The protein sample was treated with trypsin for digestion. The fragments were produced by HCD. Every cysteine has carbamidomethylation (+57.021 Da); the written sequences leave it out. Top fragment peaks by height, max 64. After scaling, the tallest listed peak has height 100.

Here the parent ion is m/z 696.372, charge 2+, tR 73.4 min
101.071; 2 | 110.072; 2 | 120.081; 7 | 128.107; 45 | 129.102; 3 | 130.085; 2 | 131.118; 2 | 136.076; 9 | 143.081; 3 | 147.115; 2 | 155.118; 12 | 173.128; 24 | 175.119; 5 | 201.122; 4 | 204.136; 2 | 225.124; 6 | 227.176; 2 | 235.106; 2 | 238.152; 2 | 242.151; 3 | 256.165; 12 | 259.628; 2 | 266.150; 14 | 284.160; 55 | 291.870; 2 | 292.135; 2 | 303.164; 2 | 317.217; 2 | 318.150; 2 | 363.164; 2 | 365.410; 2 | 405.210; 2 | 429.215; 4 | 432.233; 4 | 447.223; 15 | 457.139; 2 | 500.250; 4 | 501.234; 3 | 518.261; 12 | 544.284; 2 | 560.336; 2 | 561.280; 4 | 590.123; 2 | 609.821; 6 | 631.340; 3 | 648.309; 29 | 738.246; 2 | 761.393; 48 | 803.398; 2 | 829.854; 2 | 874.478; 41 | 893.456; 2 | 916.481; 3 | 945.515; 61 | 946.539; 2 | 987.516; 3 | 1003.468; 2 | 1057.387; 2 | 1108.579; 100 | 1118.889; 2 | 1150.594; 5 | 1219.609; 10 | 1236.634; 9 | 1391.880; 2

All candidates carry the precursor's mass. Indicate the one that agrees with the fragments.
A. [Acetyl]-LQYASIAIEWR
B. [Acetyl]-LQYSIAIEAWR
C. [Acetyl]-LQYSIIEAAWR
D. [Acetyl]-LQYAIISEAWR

D. The b and y ions that match come to 8 for A, 8 for B, 7 for C and 13 for D.

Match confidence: high, 99%
What each peak is: y9 1108.579, y8 945.515, b2 284.160, y6 761.393, a1 128.107, y7 874.478, y5 648.309, internal IS-CO 173.128, b3 447.223, b2-H2O 266.150, b4 518.261, a2 256.165, y10-NH3 1219.609, y10 1236.634, imm Y 136.076, y10-H2O++ 609.821, y1 175.119, y3 432.233, b4-H2O 500.250, internal IS 201.122, y4 561.280, b3-H2O 429.215, b5 631.340, b4-NH3 501.234, internal II 227.176, imm Q 101.071, internal YA 235.106, internal QYA 363.164